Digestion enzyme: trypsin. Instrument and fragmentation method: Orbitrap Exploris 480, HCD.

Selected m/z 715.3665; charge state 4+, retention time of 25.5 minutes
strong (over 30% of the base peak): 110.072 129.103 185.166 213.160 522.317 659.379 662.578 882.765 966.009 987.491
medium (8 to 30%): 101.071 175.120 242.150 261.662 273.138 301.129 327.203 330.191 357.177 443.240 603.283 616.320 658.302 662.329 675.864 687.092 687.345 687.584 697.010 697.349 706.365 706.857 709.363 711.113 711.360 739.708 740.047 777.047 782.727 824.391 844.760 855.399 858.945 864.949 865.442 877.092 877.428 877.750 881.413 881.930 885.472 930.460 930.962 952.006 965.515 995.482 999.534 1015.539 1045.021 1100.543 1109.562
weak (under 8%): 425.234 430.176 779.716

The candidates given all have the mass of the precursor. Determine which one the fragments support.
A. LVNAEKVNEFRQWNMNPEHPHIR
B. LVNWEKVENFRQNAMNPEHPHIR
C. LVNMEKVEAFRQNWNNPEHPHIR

Answer: B (LVNWEKVENFRQNAMNPEHPHIR). How many b and y ions does each candidate match? 16 for A, 22 for B and 15 for C.

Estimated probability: 99%
Peak assignments:
  175.120 y1
  522.317 y4
  261.662 y4^2
  659.379 y5
  330.191 y5^2
  885.472 y7
  443.240 y7^2
  930.962 y15^2
  995.482 y16^2
  1045.021 y17^2
  697.010 y17^3
  739.708 y18^3
  782.727 y19^3
  844.760 y20^3
  882.765 y21^3
  662.329 y21^4
  687.092 y22^4
  213.160 b2
  327.203 b3
  864.949 b14^2
  930.460 b15^2
  987.491 b16^2
  1100.543 b18^2
  779.716 b19^3
  185.166 a2
  711.113 p-NH3^4
  273.138 internal NW-CO
  301.129 internal NW
  430.176 internal NWE
  711.360 internal PEHPHI
  101.071 imm. Q
  110.072 imm. H
  662.578 y21^4 iso1
  687.345 y22^4 iso1
  697.349 y17^3 iso1
  740.047 y18^3 iso1